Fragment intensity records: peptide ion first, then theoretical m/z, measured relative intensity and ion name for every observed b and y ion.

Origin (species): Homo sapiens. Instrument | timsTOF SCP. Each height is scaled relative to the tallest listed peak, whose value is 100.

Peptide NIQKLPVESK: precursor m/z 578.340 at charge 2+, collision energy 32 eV
356.193 100 b3
462.256 52 y4
559.309 88 y5
597.372 56 b5
672.393 27 y6
800.488 42 y7
922.536 19 b8
928.546 51 y8
1009.568 38 b9

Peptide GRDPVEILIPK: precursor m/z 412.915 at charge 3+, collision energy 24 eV
244.166 27 y2
292.213 65 y5²⁺
329.157 69 b3
357.250 73 y3
426.210 62 b4
470.334 57 y4
497.290 18 b9²⁺
525.278 71 b5
583.418 29 y5
654.321 100 b6
712.460 86 y6
767.405 49 b7
993.573 20 b9

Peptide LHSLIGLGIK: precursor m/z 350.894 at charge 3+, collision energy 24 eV
251.150 74 b2
260.197 73 y2
317.218 52 y3
338.182 100 b3
430.302 67 y4
451.266 57 b4
487.324 67 y5
600.408 45 y6
621.372 34 b6

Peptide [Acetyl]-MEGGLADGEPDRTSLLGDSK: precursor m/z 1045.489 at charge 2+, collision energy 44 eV
360.122 100 b3
417.144 50 b4
530.228 71 b5
601.265 42 b6
716.292 28 b7
719.393 30 y7
773.313 16 b8
820.441 57 y8

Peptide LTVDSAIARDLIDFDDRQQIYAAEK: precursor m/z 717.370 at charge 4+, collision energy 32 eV
215.139 60 b2
276.155 100 y2
347.193 51 y3
429.234 43 b4
521.780 26 b10²⁺
553.801 57 y9²⁺
581.293 53 y5
799.876 82 y13²⁺
856.418 72 y14²⁺
1155.637 35 b11

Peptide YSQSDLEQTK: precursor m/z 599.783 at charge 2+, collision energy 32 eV
248.160 35 y2
251.103 65 b2
376.219 48 y3
379.161 24 b3
466.193 30 b4
505.262 100 y4
581.220 22 b5
618.346 36 y5
694.304 18 b6
733.373 72 y6
820.405 55 y7
823.347 20 b7
948.463 32 y8
951.405 6 b8
1035.495 27 y9

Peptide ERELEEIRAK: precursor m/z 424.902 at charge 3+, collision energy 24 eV
286.151 76 b2
308.692 82 y5²⁺
374.251 66 y3
415.194 100 b3
487.335 64 y4
528.278 54 b4
616.378 47 y5
657.320 78 b5
745.420 59 y6
786.363 49 b6

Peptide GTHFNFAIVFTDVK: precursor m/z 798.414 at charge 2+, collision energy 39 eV
296.135 73 b3
609.324 95 y5
704.315 42 b6
888.436 66 b8
892.514 76 y8
987.505 100 b9
1039.582 52 y9

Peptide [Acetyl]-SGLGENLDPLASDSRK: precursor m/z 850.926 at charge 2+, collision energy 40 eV
357.177 40 b4
390.246 100 y3
486.219 47 b5
592.305 63 y5
663.342 59 y6
713.346 63 b7
776.426 55 y7
828.373 31 b8
873.479 48 y8
925.426 49 b9
988.506 61 y9

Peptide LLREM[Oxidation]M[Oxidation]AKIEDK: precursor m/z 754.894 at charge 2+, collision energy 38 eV
262.140 69 y2
391.182 100 y3
504.266 77 y4
1005.522 18 b8
1118.606 60 b9
1247.649 46 b10

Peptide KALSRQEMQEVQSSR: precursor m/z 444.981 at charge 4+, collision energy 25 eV
262.151 26 y2
342.711 29 b6²⁺
349.183 60 y3
407.233 65 b7²⁺
472.753 51 b8²⁺
477.242 100 y4
536.782 72 b9²⁺
556.357 24 b5
576.310 37 y5
601.303 65 b10²⁺
705.353 31 y6
813.458 33 b7
944.498 21 b8